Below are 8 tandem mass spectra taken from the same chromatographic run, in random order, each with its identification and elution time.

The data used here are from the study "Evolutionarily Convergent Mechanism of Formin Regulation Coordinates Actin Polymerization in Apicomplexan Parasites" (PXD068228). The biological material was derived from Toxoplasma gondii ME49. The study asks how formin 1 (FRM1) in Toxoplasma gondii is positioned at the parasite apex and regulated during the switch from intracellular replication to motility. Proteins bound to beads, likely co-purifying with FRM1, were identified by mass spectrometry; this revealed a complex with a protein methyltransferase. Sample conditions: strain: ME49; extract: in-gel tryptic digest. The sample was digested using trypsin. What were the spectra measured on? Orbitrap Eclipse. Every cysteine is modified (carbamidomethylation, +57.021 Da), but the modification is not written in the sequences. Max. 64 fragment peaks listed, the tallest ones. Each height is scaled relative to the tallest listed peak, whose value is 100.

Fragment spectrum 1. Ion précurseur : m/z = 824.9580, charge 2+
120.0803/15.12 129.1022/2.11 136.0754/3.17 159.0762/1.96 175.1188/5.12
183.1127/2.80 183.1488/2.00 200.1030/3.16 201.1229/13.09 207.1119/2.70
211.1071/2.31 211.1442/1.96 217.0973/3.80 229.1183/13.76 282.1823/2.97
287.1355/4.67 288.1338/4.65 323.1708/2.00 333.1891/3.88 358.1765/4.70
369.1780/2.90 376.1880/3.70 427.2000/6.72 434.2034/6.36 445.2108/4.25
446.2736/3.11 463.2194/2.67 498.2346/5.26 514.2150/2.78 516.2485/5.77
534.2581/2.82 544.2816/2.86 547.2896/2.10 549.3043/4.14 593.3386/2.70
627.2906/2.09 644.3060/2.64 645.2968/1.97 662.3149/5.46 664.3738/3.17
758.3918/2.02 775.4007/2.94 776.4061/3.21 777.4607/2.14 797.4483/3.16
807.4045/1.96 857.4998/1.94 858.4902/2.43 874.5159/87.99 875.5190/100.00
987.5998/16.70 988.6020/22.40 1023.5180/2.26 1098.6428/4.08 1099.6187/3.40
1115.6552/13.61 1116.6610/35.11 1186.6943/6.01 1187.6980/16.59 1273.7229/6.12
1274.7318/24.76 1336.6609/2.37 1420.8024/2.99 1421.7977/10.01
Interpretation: EVFSAQIPLAFLASR (confidence 99%)
Ion assignments:
120.0803/15.12[immonium F] 129.1022/2.11[?] 136.0754/3.17[?] 159.0762/1.96[internal SA] 175.1188/5.12[y1]
183.1127/2.80[?] 183.1488/2.00[internal IP-CO] 200.1030/3.16[internal AQ] 201.1229/13.09[a2] 207.1119/2.70[?]
211.1071/2.31[b2-H2O] 211.1442/1.96[internal IP] 217.0973/3.80[?] 229.1183/13.76[b2] 282.1823/2.97[internal PLA]
287.1355/4.67[internal SAQ] 288.1338/4.65[?] 323.1708/2.00[?] 333.1891/3.88[y3] 358.1765/4.70[b3-H2O]
369.1780/2.90[?] 376.1880/3.70[b3] 427.2000/6.72[?] 434.2034/6.36[internal FSAQ] 445.2108/4.25[b4-H2O]
446.2736/3.11[y4] 463.2194/2.67[b4] 498.2346/5.26[?] 514.2150/2.78[?] 516.2485/5.77[b5-H2O]
534.2581/2.82[b5] 544.2816/2.86[?] 547.2896/2.10[?] 549.3043/4.14[?] 593.3386/2.70[y5]
627.2906/2.09[?] 644.3060/2.64[b6-H2O] 645.2968/1.97[b6-NH3] 662.3149/5.46[b6] 664.3738/3.17[y6]
758.3918/2.02[?] 775.4007/2.94[b7] 776.4061/3.21[?] 777.4607/2.14[y7] 797.4483/3.16[?]
807.4045/1.96[?] 857.4998/1.94[y8-NH3] 858.4902/2.43[?] 874.5159/87.99[y8] 875.5190/100.00[?]
987.5998/16.70[y9] 988.6020/22.40[?] 1023.5180/2.26[?] 1098.6428/4.08[y10-NH3] 1099.6187/3.40[?]
1115.6552/13.61[y10] 1116.6610/35.11[?] 1186.6943/6.01[y11] 1187.6980/16.59[?] 1273.7229/6.12[y12]
1274.7318/24.76[?] 1336.6609/2.37[?] 1420.8024/2.99[y13] 1421.7977/10.01[?]
RT (min): 108.2

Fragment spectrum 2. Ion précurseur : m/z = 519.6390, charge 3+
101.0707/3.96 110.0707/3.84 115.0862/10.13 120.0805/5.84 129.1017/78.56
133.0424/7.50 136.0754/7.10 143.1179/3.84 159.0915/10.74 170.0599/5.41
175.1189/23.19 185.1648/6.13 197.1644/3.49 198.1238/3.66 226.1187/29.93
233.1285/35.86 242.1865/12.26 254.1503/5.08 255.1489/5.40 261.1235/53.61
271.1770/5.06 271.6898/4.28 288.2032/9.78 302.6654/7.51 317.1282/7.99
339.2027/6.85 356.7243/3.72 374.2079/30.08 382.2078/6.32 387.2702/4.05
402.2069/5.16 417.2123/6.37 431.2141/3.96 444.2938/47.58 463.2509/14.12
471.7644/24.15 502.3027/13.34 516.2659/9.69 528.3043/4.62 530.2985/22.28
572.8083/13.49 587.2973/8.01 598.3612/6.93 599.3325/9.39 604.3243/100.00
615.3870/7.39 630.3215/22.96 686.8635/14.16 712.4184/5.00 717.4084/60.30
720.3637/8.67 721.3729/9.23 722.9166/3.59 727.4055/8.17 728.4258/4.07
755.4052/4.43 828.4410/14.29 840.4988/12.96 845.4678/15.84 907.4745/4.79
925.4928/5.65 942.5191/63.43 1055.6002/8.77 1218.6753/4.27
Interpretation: IKPYLPQICGVIR (confidence 99%)
Ion assignments:
101.0707/3.96[immonium Q] 110.0707/3.84[?] 115.0862/10.13[?] 120.0805/5.84[?] 129.1017/78.56[?]
133.0424/7.50[immonium C(cam)] 136.0754/7.10[immonium Y] 143.1179/3.84[?] 159.0915/10.74[?] 170.0599/5.41[?]
175.1189/23.19[y1] 185.1648/6.13[?] 197.1644/3.49[?] 198.1238/3.66[internal PQ-CO] 226.1187/29.93[internal PQ]
233.1285/35.86[internal PY-CO] 242.1865/12.26[b2] 254.1503/5.08[?] 255.1489/5.40[?] 261.1235/53.61[internal PY]
271.1770/5.06[y2-NH3] 271.6898/4.28[?] 288.2032/9.78[y2] 302.6654/7.51[y5(2+)] 317.1282/7.99[internal CGV]
339.2027/6.85[internal LPQ] 356.7243/3.72[b6(2+)] 374.2079/30.08[internal PYL] 382.2078/6.32[?] 387.2702/4.05[y3]
402.2069/5.16[?] 417.2123/6.37[?] 431.2141/3.96[?] 444.2938/47.58[y4] 463.2509/14.12[y8-NH3(2+)]
471.7644/24.15[y8(2+)] 502.3027/13.34[b4] 516.2659/9.69[?] 528.3043/4.62[y9(2+)] 530.2985/22.28[?]
572.8083/13.49[?] 587.2973/8.01[y5-NH3] 598.3612/6.93[b5-NH3] 599.3325/9.39[?] 604.3243/100.00[y5]
615.3870/7.39[b5] 630.3215/22.96[?] 686.8635/14.16[?] 712.4184/5.00[?] 717.4084/60.30[y6]
720.3637/8.67[?] 721.3729/9.23[?] 722.9166/3.59[?] 727.4055/8.17[?] 728.4258/4.07[?]
755.4052/4.43[?] 828.4410/14.29[y7-NH3] 840.4988/12.96[b7] 845.4678/15.84[y7] 907.4745/4.79[?]
925.4928/5.65[y8-NH3] 942.5191/63.43[y8] 1055.6002/8.77[y9] 1218.6753/4.27[y10]
RT (min): 74.1

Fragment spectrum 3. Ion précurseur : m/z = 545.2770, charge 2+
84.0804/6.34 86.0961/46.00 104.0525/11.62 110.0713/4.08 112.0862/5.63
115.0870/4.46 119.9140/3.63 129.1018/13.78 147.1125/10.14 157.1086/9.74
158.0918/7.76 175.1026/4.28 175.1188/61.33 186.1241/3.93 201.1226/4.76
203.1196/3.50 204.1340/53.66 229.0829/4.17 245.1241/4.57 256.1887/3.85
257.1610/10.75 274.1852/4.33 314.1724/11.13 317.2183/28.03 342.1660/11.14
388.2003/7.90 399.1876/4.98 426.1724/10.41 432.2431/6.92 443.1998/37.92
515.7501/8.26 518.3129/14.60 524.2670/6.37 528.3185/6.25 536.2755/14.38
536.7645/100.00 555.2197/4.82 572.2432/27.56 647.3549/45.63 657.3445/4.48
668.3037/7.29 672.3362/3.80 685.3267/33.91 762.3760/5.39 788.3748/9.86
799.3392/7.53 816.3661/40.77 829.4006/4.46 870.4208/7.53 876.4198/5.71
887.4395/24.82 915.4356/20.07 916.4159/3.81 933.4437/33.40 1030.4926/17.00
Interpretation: RGNDEIMVR (confidence 99%)
Ion assignments:
84.0804/6.34[?] 86.0961/46.00[immonium L/I] 104.0525/11.62[immonium M] 110.0713/4.08[?] 112.0862/5.63[immonium R-NH3]
115.0870/4.46[?] 119.9140/3.63[?] 129.1018/13.78[?] 147.1125/10.14[?] 157.1086/9.74[y1-H2O]
158.0918/7.76[y1-NH3] 175.1026/4.28[?] 175.1188/61.33[y1] 186.1241/3.93[?] 201.1226/4.76[?]
203.1196/3.50[?] 204.1340/53.66[?] 229.0829/4.17[?] 245.1241/4.57[?] 256.1887/3.85[?]
257.1610/10.75[y2-NH3] 274.1852/4.33[y2] 314.1724/11.13[?] 317.2183/28.03[?] 342.1660/11.14[?]
388.2003/7.90[y3-NH3] 399.1876/4.98[?] 426.1724/10.41[b4-NH3] 432.2431/6.92[?] 443.1998/37.92[b4]
515.7501/8.26[?] 518.3129/14.60[y4] 524.2670/6.37[?] 528.3185/6.25[?] 536.2755/14.38[precursor-H2O(2+)]
536.7645/100.00[precursor-NH3(2+)] 555.2197/4.82[b5-NH3] 572.2432/27.56[b5] 647.3549/45.63[y5] 657.3445/4.48[?]
668.3037/7.29[b6-NH3] 672.3362/3.80[?] 685.3267/33.91[b6] 762.3760/5.39[y6] 788.3748/9.86[a7]
799.3392/7.53[b7-NH3] 816.3661/40.77[b7] 829.4006/4.46[?] 870.4208/7.53[?] 876.4198/5.71[y7]
887.4395/24.82[a8] 915.4356/20.07[b8] 916.4159/3.81[y8-NH3] 933.4437/33.40[y8] 1030.4926/17.00[?]
RT (min): 16.6

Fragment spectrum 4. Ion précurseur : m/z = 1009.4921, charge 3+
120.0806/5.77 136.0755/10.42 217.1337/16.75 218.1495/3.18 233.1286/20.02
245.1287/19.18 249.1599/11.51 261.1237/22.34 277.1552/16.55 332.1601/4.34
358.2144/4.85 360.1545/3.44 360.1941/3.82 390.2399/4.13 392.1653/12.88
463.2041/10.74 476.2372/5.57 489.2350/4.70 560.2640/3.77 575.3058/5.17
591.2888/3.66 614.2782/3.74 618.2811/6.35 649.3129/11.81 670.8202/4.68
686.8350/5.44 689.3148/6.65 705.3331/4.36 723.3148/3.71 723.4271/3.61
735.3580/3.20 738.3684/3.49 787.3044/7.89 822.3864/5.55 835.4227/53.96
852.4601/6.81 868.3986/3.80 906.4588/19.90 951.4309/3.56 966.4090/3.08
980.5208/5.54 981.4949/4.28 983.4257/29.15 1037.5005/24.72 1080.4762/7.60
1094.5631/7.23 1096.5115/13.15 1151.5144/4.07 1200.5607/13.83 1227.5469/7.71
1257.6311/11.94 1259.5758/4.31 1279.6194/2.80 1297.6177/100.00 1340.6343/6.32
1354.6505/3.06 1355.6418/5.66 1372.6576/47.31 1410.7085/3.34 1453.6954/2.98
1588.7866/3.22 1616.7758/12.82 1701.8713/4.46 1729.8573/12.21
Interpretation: LYLPVHEQNYDPFIPYMAPYVEEAK (confidence 99%)
Ion assignments:
120.0806/5.77[immonium F] 136.0755/10.42[immonium Y] 217.1337/16.75[internal PF-CO] 218.1495/3.18[y2] 233.1286/20.02[internal PY-CO]
245.1287/19.18[internal PF] 249.1599/11.51[a2] 261.1237/22.34[internal PY] 277.1552/16.55[b2] 332.1601/4.34[internal APY]
358.2144/4.85[internal PFI] 360.1545/3.44[internal DPF] 360.1941/3.82[internal PYV] 390.2399/4.13[b3] 392.1653/12.88[internal PYM]
463.2041/10.74[internal PYMA] 476.2372/5.57[y4] 489.2350/4.70[internal PYVE] 560.2640/3.77[?] 575.3058/5.17[y5]
591.2888/3.66[internal PVHEQ] 614.2782/3.74[?] 618.2811/6.35[internal PYVEE] 649.3129/11.81[y11(2+)] 670.8202/4.68[?]
686.8350/5.44[b11(2+)] 689.3148/6.65[internal PYVEEA] 705.3331/4.36[internal PVHEQN] 723.3148/3.71[internal PYMAPY] 723.4271/3.61[b6]
735.3580/3.20[b12(2+)] 738.3684/3.49[y6] 787.3044/7.89[?] 822.3864/5.55[?] 835.4227/53.96[y7]
852.4601/6.81[b7] 868.3986/3.80[?] 906.4588/19.90[y8] 951.4309/3.56[?] 966.4090/3.08[?]
980.5208/5.54[b8] 981.4949/4.28[?] 983.4257/29.15[?] 1037.5005/24.72[y9] 1080.4762/7.60[?]
1094.5631/7.23[b9] 1096.5115/13.15[?] 1151.5144/4.07[?] 1200.5607/13.83[y10] 1227.5469/7.71[?]
1257.6311/11.94[b10] 1259.5758/4.31[?] 1279.6194/2.80[y11-H2O] 1297.6177/100.00[y11] 1340.6343/6.32[b22(2+)]
1354.6505/3.06[b11-H2O] 1355.6418/5.66[b11-NH3] 1372.6576/47.31[b11] 1410.7085/3.34[y12] 1453.6954/2.98[?]
1588.7866/3.22[a13] 1616.7758/12.82[b13] 1701.8713/4.46[a14] 1729.8573/12.21[b14]
RT (min): 104.8

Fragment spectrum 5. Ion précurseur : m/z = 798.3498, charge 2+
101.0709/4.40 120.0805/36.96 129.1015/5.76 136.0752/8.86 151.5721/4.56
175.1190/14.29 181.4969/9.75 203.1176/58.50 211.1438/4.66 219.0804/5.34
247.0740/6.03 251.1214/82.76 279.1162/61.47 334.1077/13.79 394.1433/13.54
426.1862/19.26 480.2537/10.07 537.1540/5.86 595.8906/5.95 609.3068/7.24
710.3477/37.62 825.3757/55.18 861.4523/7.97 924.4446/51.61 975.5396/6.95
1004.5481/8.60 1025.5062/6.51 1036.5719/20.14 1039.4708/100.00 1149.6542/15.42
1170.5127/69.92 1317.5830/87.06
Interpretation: FMFMDVDTETGFR (confidence 99%)
Ion assignments:
101.0709/4.40[?] 120.0805/36.96[immonium F] 129.1015/5.76[?] 136.0752/8.86[?] 151.5721/4.56[?]
175.1190/14.29[y1] 181.4969/9.75[?] 203.1176/58.50[?] 211.1438/4.66[?] 219.0804/5.34[internal MD-CO]
247.0740/6.03[internal MD] 251.1214/82.76[a2] 279.1162/61.47[b2] 334.1077/13.79[?] 394.1433/13.54[internal FMD]
426.1862/19.26[b3] 480.2537/10.07[y4] 537.1540/5.86[?] 595.8906/5.95[?] 609.3068/7.24[y5]
710.3477/37.62[y6] 825.3757/55.18[y7] 861.4523/7.97[?] 924.4446/51.61[y8] 975.5396/6.95[?]
1004.5481/8.60[?] 1025.5062/6.51[?] 1036.5719/20.14[?] 1039.4708/100.00[y9] 1149.6542/15.42[?]
1170.5127/69.92[y10] 1317.5830/87.06[y11]
RT (min): 92.2

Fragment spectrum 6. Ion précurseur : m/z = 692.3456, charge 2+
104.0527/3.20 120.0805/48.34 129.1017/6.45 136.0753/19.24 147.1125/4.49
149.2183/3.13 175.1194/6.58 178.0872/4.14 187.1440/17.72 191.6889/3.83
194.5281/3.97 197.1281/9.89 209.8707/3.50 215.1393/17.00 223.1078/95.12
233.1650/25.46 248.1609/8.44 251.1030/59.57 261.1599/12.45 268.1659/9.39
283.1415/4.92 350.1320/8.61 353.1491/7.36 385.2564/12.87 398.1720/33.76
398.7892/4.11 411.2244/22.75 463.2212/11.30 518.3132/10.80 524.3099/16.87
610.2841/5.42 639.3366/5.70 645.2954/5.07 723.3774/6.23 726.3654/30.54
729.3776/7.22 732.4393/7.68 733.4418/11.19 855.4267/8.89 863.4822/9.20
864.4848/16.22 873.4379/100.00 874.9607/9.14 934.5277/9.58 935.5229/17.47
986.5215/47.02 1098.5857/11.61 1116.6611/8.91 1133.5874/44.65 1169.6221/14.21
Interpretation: SYFIFSDIYTK (confidence 99%)
Ion assignments:
104.0527/3.20[?] 120.0805/48.34[immonium F] 129.1017/6.45[y1-H2O] 136.0753/19.24[immonium Y] 147.1125/4.49[y1]
149.2183/3.13[?] 175.1194/6.58[?] 178.0872/4.14[?] 187.1440/17.72[?] 191.6889/3.83[?]
194.5281/3.97[?] 197.1281/9.89[?] 209.8707/3.50[?] 215.1393/17.00[?] 223.1078/95.12[a2]
233.1650/25.46[internal FI-CO] 248.1609/8.44[y2] 251.1030/59.57[b2] 261.1599/12.45[internal FI] 268.1659/9.39[?]
283.1415/4.92[?] 350.1320/8.61[?] 353.1491/7.36[?] 385.2564/12.87[?] 398.1720/33.76[b3]
398.7892/4.11[?] 411.2244/22.75[y3] 463.2212/11.30[internal IFSD] 518.3132/10.80[?] 524.3099/16.87[y4]
610.2841/5.42[?] 639.3366/5.70[y5] 645.2954/5.07[?] 723.3774/6.23[?] 726.3654/30.54[y6]
729.3776/7.22[?] 732.4393/7.68[?] 733.4418/11.19[?] 855.4267/8.89[y7-H2O] 863.4822/9.20[?]
864.4848/16.22[?] 873.4379/100.00[y7] 874.9607/9.14[?] 934.5277/9.58[?] 935.5229/17.47[?]
986.5215/47.02[y8] 1098.5857/11.61[?] 1116.6611/8.91[?] 1133.5874/44.65[y9] 1169.6221/14.21[?]
RT (min): 90.9

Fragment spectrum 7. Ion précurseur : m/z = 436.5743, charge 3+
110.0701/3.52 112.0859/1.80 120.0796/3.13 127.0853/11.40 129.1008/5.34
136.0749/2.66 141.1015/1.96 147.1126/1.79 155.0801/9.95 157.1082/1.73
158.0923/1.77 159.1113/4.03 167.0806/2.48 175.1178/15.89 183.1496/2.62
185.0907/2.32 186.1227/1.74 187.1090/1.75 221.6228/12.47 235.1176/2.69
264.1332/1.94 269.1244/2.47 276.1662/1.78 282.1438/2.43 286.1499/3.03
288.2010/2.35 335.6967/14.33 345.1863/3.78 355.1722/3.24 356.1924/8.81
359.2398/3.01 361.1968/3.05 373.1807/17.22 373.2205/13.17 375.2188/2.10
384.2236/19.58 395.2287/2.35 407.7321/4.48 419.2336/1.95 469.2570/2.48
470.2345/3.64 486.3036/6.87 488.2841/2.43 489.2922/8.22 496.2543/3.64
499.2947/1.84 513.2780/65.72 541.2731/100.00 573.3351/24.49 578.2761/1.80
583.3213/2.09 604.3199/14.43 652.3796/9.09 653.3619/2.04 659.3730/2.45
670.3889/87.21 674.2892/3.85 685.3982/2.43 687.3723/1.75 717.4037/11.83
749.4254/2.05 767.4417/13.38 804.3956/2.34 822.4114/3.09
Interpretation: RESPAPPSLPTR (confidence 99%)
Ion assignments:
110.0701/3.52[?] 112.0859/1.80[immonium R-NH3] 120.0796/3.13[?] 127.0853/11.40[?] 129.1008/5.34[?]
136.0749/2.66[?] 141.1015/1.96[?] 147.1126/1.79[?] 155.0801/9.95[?] 157.1082/1.73[y1-H2O]
158.0923/1.77[y1-NH3] 159.1113/4.03[?] 167.0806/2.48[internal SP-H2O] 175.1178/15.89[y1] 183.1496/2.62[?]
185.0907/2.32[internal SP] 186.1227/1.74[?] 187.1090/1.75[?] 221.6228/12.47[?] 235.1176/2.69[?]
264.1332/1.94[internal PPS-H2O] 269.1244/2.47[b2-NH3] 276.1662/1.78[y2] 282.1438/2.43[internal PPS] 286.1499/3.03[b2]
288.2010/2.35[?] 335.6967/14.33[y6(2+)] 345.1863/3.78[a3] 355.1722/3.24[b3-H2O] 356.1924/8.81[y3-NH3]
359.2398/3.01[?] 361.1968/3.05[?] 373.1807/17.22[b3] 373.2205/13.17[y3] 375.2188/2.10[y7-H2O(2+)]
384.2236/19.58[y7(2+)] 395.2287/2.35[internal PPSL] 407.7321/4.48[?] 419.2336/1.95[?] 469.2570/2.48[?]
470.2345/3.64[b4] 486.3036/6.87[y4] 488.2841/2.43[?] 489.2922/8.22[?] 496.2543/3.64[?]
499.2947/1.84[?] 513.2780/65.72[a5] 541.2731/100.00[b5] 573.3351/24.49[y5] 578.2761/1.80[?]
583.3213/2.09[?] 604.3199/14.43[?] 652.3796/9.09[y6-H2O] 653.3619/2.04[y6-NH3] 659.3730/2.45[?]
670.3889/87.21[y6] 674.2892/3.85[?] 685.3982/2.43[?] 687.3723/1.75[?] 717.4037/11.83[?]
749.4254/2.05[y7-H2O] 767.4417/13.38[y7] 804.3956/2.34[b8-H2O] 822.4114/3.09[b8]
RT (min): 29.0

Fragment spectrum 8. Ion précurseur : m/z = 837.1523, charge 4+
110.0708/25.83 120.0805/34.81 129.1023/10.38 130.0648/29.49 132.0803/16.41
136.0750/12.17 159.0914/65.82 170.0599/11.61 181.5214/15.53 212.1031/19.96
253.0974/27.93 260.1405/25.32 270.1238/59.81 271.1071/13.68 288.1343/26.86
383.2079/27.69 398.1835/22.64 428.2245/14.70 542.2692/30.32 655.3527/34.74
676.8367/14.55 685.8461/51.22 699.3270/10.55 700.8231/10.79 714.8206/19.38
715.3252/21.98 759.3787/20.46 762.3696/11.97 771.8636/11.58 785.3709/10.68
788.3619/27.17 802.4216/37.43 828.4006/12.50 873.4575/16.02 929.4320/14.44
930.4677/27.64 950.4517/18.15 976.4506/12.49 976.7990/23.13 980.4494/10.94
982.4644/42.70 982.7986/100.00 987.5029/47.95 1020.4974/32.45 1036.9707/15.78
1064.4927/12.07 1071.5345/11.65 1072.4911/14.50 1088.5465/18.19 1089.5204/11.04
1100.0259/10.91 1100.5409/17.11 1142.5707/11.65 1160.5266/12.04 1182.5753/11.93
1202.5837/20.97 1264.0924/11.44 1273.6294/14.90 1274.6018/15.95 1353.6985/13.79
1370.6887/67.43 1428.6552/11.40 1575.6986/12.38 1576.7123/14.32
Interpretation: WTLPNWWYHYLMHFPANTGGAFINSGHK (confidence 99%)
Ion assignments:
110.0708/25.83[immonium H] 120.0805/34.81[immonium F] 129.1023/10.38[y1-H2O] 130.0648/29.49[?] 132.0803/16.41[?]
136.0750/12.17[immonium Y] 159.0914/65.82[immonium W] 170.0599/11.61[?] 181.5214/15.53[?] 212.1031/19.96[internal PN]
253.0974/27.93[?] 260.1405/25.32[a2] 270.1238/59.81[b2-H2O] 271.1071/13.68[?] 288.1343/26.86[b2]
383.2079/27.69[b3-H2O] 398.1835/22.64[internal PNW] 428.2245/14.70[y4] 542.2692/30.32[y5] 655.3527/34.74[y6]
676.8367/14.55[y14-H2O(2+)] 685.8461/51.22[y14(2+)] 699.3270/10.55[?] 700.8231/10.79[?] 714.8206/19.38[?]
715.3252/21.98[?] 759.3787/20.46[y15(2+)] 762.3696/11.97[?] 771.8636/11.58[b11-H2O(2+)] 785.3709/10.68[?]
788.3619/27.17[?] 802.4216/37.43[y7] 828.4006/12.50[?] 873.4575/16.02[y8] 929.4320/14.44[?]
930.4677/27.64[y9] 950.4517/18.15[?] 976.4506/12.49[?] 976.7990/23.13[?] 980.4494/10.94[?]
982.4644/42.70[y25(3+)] 982.7986/100.00[y25(3+) iso1] 987.5029/47.95[y10] 1020.4974/32.45[?] 1036.9707/15.78[?]
1064.4927/12.07[?] 1071.5345/11.65[y11-NH3] 1072.4911/14.50[b16(2+)] 1088.5465/18.19[y11] 1089.5204/11.04[?]
1100.0259/10.91[y20(2+)] 1100.5409/17.11[?] 1142.5707/11.65[?] 1160.5266/12.04[?] 1182.5753/11.93[?]
1202.5837/20.97[y12] 1264.0924/11.44[?] 1273.6294/14.90[y13] 1274.6018/15.95[y22(2+)] 1353.6985/13.79[?]
1370.6887/67.43[y14] 1428.6552/11.40[?] 1575.6986/12.38[?] 1576.7123/14.32[?]
RT (min): 110.5